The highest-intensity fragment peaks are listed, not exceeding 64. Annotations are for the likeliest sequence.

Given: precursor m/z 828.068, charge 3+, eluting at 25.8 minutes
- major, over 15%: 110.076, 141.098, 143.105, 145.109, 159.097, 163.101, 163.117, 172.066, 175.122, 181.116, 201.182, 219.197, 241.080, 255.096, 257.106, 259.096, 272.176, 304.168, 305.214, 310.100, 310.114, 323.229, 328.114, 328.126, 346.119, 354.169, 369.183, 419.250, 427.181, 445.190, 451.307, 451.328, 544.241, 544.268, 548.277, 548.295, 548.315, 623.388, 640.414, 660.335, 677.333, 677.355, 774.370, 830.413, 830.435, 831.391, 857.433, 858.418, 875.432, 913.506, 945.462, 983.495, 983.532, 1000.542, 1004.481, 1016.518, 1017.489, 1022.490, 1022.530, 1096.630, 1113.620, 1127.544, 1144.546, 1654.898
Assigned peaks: 677.333 b3, 945.462 y8, 830.435 y7, 875.432 b5, 1022.490 b6, 857.433 b5-H2O, 660.335 y5, 175.122 y1, 548.295 b2, 419.250 b1, 305.214 whole tag, 1004.481 b6-H2O, 1016.518 y9, 858.418 b5-NH3, 1144.546 y10, 1127.544 y10-NH3
Possible identities:
1. (itraq8)-NEEPTFMGQQADGINLEER (confidence 99%)
Mods: an iTRAQ 8-plex tag on the N-terminus
Formula: C97[13C]7H164N29[15N]O38S
Calculated mass: 2481.1749 Da
Bond coverage: 11 of 18
Precursor neutral mass: 2481.182 Da

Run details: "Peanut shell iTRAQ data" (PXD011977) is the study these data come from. Sample species: Arachis hypogaea. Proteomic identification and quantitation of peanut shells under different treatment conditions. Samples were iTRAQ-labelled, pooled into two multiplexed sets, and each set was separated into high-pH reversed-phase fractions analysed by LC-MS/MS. Experimental condition: run type: fraction series; material: shell; extract: high-pH reversed-phase peptide fraction; itraq channels: mixed treatment conditions. Protease: trypsin. Instrument | TripleTOF 5600.